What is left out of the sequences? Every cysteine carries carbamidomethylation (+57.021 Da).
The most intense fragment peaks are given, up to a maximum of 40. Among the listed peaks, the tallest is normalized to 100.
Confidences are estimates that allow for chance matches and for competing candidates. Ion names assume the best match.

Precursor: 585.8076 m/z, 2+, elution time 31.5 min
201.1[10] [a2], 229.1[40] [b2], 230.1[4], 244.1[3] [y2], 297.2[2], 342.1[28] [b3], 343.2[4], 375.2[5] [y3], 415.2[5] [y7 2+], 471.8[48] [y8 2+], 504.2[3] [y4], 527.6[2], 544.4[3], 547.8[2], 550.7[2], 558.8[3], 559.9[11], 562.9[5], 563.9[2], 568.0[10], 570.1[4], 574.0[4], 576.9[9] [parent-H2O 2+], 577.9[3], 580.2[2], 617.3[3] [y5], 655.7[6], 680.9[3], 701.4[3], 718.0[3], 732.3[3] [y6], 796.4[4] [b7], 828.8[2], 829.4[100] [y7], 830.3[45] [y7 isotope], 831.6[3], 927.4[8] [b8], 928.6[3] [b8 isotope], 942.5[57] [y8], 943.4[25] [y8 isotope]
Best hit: VELPDIEMPK
P(correct): 0.99
Modified residues: none | Elemental formula: C52H87N11O17S | Matched intensity: 83% | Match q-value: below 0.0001 | Residues the ladder does not order: V1-E2, P9-K10

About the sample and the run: Taxonomy: Eubacterium limosum. Recorded for this sample: strain: ATCC 8486; genome: CP019962.1; material: cells; treatment: gamma-butyrobetaine as growth substrate; dose: 50 mM; medium: defined anaerobic low salt medium. Digested with trypsin. Source instrument: Orbitrap Fusion. Fragments were measured at unit resolution, so match them within 0.5 m/z.